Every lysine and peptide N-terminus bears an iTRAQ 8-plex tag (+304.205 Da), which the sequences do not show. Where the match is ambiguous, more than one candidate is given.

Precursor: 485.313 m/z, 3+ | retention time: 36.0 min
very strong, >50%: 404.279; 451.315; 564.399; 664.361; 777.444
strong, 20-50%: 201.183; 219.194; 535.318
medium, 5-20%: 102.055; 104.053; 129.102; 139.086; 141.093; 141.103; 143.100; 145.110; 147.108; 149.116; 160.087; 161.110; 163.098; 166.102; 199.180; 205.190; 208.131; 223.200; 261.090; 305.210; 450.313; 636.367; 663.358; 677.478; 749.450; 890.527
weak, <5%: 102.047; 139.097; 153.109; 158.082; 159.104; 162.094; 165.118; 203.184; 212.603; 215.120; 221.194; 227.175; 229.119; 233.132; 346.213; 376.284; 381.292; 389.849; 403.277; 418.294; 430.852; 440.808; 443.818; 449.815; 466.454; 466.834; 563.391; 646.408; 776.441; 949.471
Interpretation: VMELLLK
Estimated probability: 0.99
PTMs: only the fixed ones
Explained intensity: 60%
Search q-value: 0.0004
Measured neutral mass: 1452.917 Da
Peak assignments: {"y1+": 451.32, "y2+": 564.40, "y3+": 677.48, "b1+": 404.28, "b2+": 535.32, "b3+": 664.36, "b4+": 777.44, "b5+": 890.53, "a1+": 376.28, "a3+": 636.37, "a4+": 749.45, "int. LL-CO": 199.18, "int. LL": 227.18, "int. ME": 261.09, "imm(E)": 102.06, "imm(M)": 104.05, "cleaved tag": 305.21}

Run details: organism=Acanthochromis polyacanthus. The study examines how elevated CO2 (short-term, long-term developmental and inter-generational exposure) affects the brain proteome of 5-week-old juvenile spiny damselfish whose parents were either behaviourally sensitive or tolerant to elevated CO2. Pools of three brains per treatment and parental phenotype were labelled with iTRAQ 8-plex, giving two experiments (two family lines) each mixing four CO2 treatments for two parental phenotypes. Conditions of this sample: material: whole brain; time: juvenile, 5 weeks old; extract: protein, tryptic peptides, SCX fractionated; mixed channels: control and elevated CO2 (short-term, long-term, inter-generational) for sensitive and tolerant parental phenotypes. Proteins were digested with trypsin. The mass spectrometer was Q Exactive HF.